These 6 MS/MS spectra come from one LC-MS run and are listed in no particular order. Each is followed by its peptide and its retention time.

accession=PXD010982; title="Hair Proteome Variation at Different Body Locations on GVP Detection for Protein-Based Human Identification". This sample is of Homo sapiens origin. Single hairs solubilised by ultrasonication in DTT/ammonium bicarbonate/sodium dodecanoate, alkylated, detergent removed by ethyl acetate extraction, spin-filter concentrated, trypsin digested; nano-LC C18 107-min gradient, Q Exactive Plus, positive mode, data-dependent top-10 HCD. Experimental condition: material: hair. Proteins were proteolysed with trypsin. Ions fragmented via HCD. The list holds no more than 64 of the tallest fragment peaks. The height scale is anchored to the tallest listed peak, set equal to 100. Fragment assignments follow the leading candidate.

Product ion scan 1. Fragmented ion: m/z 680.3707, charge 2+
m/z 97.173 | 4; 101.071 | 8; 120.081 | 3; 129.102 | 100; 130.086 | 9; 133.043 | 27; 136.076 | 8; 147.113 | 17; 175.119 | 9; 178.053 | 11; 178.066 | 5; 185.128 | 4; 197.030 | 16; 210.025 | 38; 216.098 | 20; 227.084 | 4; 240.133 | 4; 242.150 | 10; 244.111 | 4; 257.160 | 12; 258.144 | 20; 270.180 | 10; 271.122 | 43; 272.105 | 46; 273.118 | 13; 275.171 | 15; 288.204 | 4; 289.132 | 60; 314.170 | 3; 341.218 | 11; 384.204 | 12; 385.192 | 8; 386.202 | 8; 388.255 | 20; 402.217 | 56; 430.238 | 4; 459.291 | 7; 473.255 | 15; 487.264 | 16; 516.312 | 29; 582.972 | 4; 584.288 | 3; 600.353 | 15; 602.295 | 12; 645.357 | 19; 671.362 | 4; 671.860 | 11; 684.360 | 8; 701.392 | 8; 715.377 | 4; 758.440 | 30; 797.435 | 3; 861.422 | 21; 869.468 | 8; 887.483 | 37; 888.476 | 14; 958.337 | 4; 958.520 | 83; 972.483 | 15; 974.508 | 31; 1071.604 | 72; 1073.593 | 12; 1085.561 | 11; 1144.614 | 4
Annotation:
Q immonium	101.071
y1-H2O	129.102
y1-NH3	130.086
a1	133.043
y1	147.113
int LA	185.128
int LQ	242.150
y2-H2O	257.160
y2-NH3	258.144
b2-H2O	271.122
b2-NH3	272.105
y2	275.171
b2	289.132
int LAE	314.170
b3-H2O	384.204
b3-NH3	385.192
y3	388.255
b3	402.217
y4	459.291
b4	473.255
y5	516.312
b5-H2O	584.288
y11(2+)	600.353
b5	602.295
y6	645.357
p-H2O(2+)	671.362
p-NH3(2+)	671.860
b6	715.377
y7	758.440
y8-H2O	869.468
y8	887.483
y9	958.520
b9	972.483
y10	1071.604
b10	1085.561
Possible peptides:
  C[Carbamidomethyl]KLAELEGALQK - 99%
Probably co-isolated: NTGIIC[Carbamidomethyl]TIGPASR [z=2] - y1 175.119, b2 216.098, b3 273.118, b4 386.202, y4 430.238, y5 487.264, y7 701.392, y8 861.422, y9 974.508, y11 1144.614
tR = 65.1 min

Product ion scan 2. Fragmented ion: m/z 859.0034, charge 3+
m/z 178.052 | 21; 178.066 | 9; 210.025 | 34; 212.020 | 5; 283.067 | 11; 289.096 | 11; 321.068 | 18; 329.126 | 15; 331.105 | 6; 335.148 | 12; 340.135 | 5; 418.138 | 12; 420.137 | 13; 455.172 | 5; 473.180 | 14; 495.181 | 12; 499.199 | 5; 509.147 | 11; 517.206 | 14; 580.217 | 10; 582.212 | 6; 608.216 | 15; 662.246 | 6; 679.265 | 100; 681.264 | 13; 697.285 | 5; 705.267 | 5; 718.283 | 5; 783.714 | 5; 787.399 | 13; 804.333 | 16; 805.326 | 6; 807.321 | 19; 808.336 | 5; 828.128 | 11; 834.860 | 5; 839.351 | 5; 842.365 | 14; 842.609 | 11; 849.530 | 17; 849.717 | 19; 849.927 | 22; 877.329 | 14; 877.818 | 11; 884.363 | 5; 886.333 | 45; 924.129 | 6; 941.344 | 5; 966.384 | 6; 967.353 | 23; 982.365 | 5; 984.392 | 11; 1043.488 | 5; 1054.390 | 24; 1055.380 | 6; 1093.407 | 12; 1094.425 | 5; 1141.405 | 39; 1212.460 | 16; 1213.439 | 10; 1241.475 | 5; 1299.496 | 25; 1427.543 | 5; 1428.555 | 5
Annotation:
int C[Carbamidomethyl]Q	289.096
int C[Carbamidomethyl]C[Carbamidomethyl]	321.068
b3-H2O	331.105
y2	335.148
y5(2+)	340.135
int C[Carbamidomethyl]C[Carbamidomethyl]V	420.137
int SC[Carbamidomethyl]QP	473.180
y3	495.181
b4	509.147
a5	580.217
y4	582.212
b5	608.216
y5	679.265
b6	705.267
b7	804.333
y6	807.321
y16-H2O(2+)	877.329
y16-NH3(2+)	877.818
y16(2+)	886.333
y7	967.353
y18(2+)	984.392
y8	1054.390
y9	1141.405
y10	1212.460
y11	1299.496
y13	1427.543
y13+i	1428.555
Possible peptides:
  STC[Carbamidomethyl]C[Carbamidomethyl]VPVPSC[Carbamidomethyl]GASASSC[Carbamidomethyl]QPSC[Carbamidomethyl]C[Carbamidomethyl]R - 99%
tR = 58.9 min

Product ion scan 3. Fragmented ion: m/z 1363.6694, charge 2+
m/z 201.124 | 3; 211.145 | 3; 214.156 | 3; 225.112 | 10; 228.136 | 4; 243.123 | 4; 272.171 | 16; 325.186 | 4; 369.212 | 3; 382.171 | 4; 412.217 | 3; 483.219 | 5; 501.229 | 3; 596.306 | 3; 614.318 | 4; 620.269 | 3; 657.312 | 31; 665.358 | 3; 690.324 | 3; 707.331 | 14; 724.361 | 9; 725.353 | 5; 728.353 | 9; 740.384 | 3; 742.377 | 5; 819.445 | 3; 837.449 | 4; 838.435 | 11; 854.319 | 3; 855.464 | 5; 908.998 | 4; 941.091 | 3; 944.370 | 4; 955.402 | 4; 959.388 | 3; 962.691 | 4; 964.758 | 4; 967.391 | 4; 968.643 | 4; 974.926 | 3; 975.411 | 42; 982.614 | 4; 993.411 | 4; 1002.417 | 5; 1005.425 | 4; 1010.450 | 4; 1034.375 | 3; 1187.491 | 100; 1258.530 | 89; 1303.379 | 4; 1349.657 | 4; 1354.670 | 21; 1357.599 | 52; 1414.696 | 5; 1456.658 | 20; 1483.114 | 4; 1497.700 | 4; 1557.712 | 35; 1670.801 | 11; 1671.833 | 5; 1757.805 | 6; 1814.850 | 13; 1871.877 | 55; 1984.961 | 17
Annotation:
int SI	201.124
a2	214.156
int IGG	228.136
y2	272.171
b3-H2O	325.186
int PSAI	369.212
b4-H2O	412.217
y5	657.312
b8-H2O	724.361
b8-NH3	725.353
y6	728.353
b8	742.377
b9-H2O	837.449
b9-NH3	838.435
b9	855.464
y8	975.411
y10	1187.491
y11	1258.530
p-H2O(2+)	1354.670
y12	1357.599
y13	1456.658
y14	1557.712
y15	1670.801
y16	1757.805
y17	1814.850
y18	1871.877
y19	1984.961
Possible peptides:
  QITSGPSAIGGSITVVAPDSC[Carbamidomethyl]APC[Carbamidomethyl]QPR - 99%
tR = 96.5 min

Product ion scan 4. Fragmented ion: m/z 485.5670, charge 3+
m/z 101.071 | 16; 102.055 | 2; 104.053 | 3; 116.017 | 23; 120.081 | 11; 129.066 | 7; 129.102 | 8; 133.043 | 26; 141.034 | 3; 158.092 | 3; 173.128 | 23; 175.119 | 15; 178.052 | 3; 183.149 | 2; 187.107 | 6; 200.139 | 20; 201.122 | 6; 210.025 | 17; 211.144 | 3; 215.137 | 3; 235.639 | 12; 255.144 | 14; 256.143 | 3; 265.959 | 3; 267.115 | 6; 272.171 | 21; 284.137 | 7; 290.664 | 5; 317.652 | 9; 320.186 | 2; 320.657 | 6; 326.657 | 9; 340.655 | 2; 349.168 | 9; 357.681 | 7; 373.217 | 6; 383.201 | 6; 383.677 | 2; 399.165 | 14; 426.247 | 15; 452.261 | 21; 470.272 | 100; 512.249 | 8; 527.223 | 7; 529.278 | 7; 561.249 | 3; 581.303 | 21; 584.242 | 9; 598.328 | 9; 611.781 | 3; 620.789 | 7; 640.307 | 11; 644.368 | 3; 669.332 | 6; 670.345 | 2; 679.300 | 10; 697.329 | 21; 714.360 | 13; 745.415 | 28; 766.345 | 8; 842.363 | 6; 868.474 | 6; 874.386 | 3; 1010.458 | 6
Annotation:
Q immonium	101.071
C(cam) immonium	133.043
y1-NH3	158.092
y1	175.119
a2	183.149
b2	211.144
y4(2+)	235.639
y2-NH3	255.144
int PW-CO	256.143
y2	272.171
int PW	284.137
y5-H2O(2+)	290.664
y3	373.217
int PWD	399.165
y4-H2O	452.261
y4	470.272
b4	512.249
int PWDQ	527.223
y5-NH3	581.303
int PWDQG	584.242
y5	598.328
b5	640.307
a6	669.332
b6	697.329
Possible peptides:
  IPWDQGC[Carbamidomethyl]QPTPR - 99%
tR = 58.7 min

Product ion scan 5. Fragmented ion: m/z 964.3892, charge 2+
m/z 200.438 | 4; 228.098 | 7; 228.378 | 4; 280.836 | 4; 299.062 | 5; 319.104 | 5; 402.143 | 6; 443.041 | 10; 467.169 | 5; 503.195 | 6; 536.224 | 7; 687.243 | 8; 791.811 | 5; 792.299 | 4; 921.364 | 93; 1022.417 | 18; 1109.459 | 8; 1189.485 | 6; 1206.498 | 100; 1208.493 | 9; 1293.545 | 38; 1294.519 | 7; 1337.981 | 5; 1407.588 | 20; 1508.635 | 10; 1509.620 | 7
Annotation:
b3	319.104
b4-H2O	402.143
b5-H2O	503.195
y4	536.224
y7	921.364
y8	1022.417
y9	1109.459
y10-NH3	1189.485
y10	1206.498
y11	1293.545
y12	1407.588
y13	1508.635
Possible peptides:
  GC[Carbamidomethyl]TTTNSPSTPC[Carbamidomethyl]QNC[Carbamidomethyl]SR - 99%
tR = 16.2 min

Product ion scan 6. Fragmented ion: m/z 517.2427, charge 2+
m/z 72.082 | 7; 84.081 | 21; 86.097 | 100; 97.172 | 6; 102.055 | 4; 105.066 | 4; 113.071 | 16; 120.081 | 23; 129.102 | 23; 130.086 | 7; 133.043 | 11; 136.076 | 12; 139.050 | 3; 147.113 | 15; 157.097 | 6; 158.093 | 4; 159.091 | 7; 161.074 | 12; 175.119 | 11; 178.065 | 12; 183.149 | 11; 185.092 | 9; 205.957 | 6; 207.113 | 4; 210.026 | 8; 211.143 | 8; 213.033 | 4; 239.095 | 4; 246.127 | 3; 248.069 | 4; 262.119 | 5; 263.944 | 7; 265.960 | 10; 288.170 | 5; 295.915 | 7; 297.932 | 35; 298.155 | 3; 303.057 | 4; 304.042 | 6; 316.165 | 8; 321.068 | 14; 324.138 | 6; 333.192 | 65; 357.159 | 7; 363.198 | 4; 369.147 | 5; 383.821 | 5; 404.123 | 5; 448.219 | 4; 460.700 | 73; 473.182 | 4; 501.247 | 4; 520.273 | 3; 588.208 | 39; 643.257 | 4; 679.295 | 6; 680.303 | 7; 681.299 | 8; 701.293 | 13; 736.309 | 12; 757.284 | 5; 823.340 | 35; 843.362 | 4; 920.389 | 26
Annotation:
K-NH3 immonium	84.081
L/I immonium	86.097
y1-H2O	129.102
y1-NH3	130.086
C(cam) immonium	133.043
y1	147.113
int PS-CO	157.097
W immonium	159.091
a2	183.149
int PS	185.092
b2	211.143
int SC[Carbamidomethyl]	248.069
y2-NH3	316.165
y2	333.192
int C[Carbamidomethyl]QD	404.123
y3	448.219
y7(2+)	460.700
int PSC[Carbamidomethyl]Q	473.182
int PSC[Carbamidomethyl]QD	588.208
b6	701.293
y5	736.309
y6	823.340
y7	920.389
Possible peptides:
  IPSC[Carbamidomethyl]QDWK - 99%
tR = 36.4 min